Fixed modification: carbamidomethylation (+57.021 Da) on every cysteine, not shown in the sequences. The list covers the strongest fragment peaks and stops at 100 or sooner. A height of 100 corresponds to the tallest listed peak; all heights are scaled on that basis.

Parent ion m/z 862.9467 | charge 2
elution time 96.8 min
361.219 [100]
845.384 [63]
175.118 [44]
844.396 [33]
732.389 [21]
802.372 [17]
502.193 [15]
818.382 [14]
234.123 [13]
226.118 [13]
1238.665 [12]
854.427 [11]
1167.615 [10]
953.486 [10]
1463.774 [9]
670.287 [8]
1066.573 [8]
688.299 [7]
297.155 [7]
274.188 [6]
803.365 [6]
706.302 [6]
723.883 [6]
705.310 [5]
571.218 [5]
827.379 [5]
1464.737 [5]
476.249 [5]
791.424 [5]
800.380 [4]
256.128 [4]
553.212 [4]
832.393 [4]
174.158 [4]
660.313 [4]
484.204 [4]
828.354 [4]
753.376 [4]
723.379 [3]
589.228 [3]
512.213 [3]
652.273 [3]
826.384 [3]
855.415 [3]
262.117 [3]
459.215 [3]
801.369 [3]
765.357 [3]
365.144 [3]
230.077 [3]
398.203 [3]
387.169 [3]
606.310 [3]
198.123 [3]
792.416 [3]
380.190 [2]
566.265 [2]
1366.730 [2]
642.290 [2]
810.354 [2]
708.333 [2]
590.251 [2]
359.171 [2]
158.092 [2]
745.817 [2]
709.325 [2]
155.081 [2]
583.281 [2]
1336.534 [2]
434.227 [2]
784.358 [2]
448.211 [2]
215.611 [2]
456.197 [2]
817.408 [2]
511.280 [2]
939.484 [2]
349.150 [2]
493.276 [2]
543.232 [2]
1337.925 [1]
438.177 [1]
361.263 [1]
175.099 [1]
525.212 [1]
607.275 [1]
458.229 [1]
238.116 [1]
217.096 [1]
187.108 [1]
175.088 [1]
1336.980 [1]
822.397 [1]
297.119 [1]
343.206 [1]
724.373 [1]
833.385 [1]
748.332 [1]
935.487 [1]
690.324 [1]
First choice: NFPQATLVTFATTGEK (confidence 99%)
PTMs: none
Elemental formula: C78H121N19O25
Error: +0.4 ppm
Backbone bonds with an ion: 10 of 15
Neutral mass: 1723.879 Da
Matched peaks:
| m/z | ion |
|---|---|
| 434.227 | y4+ |
| 606.310 | y6+ |
| 753.376 | y7+ |
| 854.427 | y8+ |
| 953.486 | y9+ |
| 1066.573 | y10+ |
| 1167.615 | y11+ |
| 1238.665 | y12+ |
| 1366.730 | y13+ |
| 1463.774 | y14+ |
| 732.389 | y14++ |
| 262.117 | b2+ |
| 359.171 | b3+ |
| 935.487 | y9-H2O+ |
| 723.379 | y14-H2O++ |
| 723.883 | y14-NH3++ |
| 642.290 | b6-NH3+ |
| 234.123 | a2+ |

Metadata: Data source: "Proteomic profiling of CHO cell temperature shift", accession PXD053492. Sample organism: Cricetulus griseus. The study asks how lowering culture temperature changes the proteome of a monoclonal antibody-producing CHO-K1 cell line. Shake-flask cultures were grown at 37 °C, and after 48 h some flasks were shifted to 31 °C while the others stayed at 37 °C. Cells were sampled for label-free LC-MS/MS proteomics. Recorded for this sample: strain: CHO-K1 (monoclonal antibody producing); material: cells; medium: SFM-II; treatment: 37 °C (no shift). The sample was digested using trypsin. Instrument used: Orbitrap Eclipse. Fragmentation used: HCD.